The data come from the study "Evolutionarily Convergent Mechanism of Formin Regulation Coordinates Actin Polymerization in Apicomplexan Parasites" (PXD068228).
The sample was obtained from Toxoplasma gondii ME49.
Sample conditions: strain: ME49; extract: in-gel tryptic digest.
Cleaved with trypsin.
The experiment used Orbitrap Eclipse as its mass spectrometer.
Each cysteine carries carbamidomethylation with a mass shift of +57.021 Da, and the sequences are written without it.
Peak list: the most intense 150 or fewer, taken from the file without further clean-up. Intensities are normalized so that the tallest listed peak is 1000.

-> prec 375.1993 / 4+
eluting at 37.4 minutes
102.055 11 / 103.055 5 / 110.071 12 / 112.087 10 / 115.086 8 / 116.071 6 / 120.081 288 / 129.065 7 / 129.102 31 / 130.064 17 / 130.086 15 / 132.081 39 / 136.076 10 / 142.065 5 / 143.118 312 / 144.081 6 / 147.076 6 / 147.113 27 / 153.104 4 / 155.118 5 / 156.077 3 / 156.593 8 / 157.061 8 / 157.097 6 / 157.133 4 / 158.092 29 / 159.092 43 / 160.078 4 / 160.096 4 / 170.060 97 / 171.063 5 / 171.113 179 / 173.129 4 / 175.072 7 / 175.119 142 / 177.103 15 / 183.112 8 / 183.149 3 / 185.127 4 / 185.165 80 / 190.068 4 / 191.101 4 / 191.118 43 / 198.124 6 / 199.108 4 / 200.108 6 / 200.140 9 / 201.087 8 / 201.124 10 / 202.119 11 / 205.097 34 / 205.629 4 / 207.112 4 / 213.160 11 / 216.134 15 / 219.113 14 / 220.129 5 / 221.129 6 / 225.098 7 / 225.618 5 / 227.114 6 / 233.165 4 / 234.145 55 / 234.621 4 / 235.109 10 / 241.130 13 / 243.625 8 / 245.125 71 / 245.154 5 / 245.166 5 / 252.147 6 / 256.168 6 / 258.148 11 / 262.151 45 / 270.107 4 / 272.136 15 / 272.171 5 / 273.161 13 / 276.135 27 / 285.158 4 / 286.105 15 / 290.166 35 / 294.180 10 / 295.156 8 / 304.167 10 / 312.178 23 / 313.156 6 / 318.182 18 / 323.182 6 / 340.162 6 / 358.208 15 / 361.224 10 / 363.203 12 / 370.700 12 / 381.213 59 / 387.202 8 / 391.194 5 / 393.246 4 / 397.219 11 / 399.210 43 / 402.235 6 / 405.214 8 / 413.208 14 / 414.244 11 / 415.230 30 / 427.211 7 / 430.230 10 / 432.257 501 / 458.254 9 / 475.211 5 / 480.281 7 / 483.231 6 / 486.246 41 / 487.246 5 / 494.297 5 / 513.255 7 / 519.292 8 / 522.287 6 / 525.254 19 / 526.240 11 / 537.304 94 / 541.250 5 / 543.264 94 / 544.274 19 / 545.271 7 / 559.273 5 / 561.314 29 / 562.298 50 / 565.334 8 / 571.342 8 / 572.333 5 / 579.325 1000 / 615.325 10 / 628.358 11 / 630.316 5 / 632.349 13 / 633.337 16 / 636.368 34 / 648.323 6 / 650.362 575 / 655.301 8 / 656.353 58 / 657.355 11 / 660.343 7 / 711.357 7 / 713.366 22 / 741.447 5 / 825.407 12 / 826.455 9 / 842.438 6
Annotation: 110.071 [Imm-H] | 112.087 [Imm-R-NH3] | 156.593 [y(2)++] | 158.092 [y(1)-NH3] | 159.092 [Imm-W] | 160.096 [Imm-W isotope] | 175.119 [y(1)] | 191.101 [y(3)-H2O++] | 200.108 [y(3)++] | 234.621 [y(4)-H2O++] | 235.109 [y(4)-NH3++] | 243.625 [y(4)++] | 272.136 [y(5)++] | 312.178 [y(2)] | 370.700 [prec-H2O++++] | 399.210 [y(3)] | 405.214 [y(8)-NH3++] | 413.208 [b(7)-NH3++] | 427.211 [b(3)-NH3] | 486.246 [y(4)] | 487.246 [y(4) isotope] | 525.254 [y(5)-H2O] | 526.240 [y(5)-NH3] | 543.264 [y(5)] | 655.301 [b(5)-NH3] | 656.353 [y(6)] | 657.355 [y(6) isotope] | 713.366 [y(7)] | 825.407 [b(7)-NH3] | 826.455 [y(8)] | 842.438 [b(7)]
Proposed sequence: WTRPMLGLGSSHR
Estimated probability: 90%
Not ruled out: none found
Calculated monoisotopic mass: 1496.7671 Da | Precursor error: +0.7 ppm | Matched intensity: 14% | From protein: IWS1 transcription factor, putative (TGME49_227560, S8G6A2) | Measured neutral mass: 1496.768 Da